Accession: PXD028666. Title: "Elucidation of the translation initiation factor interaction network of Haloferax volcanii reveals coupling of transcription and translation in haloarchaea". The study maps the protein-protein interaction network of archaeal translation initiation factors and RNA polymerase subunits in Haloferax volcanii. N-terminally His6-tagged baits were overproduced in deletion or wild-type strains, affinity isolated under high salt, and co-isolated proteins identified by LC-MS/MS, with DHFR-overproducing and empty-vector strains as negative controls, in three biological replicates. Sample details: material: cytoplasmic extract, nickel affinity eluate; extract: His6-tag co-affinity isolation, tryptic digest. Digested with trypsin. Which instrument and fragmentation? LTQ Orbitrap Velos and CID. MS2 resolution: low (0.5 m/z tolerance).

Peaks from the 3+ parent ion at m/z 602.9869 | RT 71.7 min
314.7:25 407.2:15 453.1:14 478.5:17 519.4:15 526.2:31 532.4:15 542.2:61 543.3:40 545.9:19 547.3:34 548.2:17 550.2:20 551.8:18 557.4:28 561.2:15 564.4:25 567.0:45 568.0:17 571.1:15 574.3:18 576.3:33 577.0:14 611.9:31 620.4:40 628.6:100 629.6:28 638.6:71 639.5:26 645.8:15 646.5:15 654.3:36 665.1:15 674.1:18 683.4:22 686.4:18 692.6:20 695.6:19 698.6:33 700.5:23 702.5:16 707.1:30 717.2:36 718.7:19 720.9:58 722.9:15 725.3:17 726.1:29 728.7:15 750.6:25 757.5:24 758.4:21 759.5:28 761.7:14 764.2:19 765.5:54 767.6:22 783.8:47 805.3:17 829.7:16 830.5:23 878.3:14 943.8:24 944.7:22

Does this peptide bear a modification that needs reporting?
None to report.

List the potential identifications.
LKDPALPEDAEPGDVIK (prob. 95%)

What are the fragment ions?
526.2: b10++
620.4: b6-H2O
628.6: y6
629.6: y6 isotope
638.6: b6 or b12++
726.1: y14++
757.5: y7
783.8: y15++

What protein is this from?
DNA-directed RNA polymerase subunit Rpo5 (rpo5, A0A558GCC6), residues 40 to 56.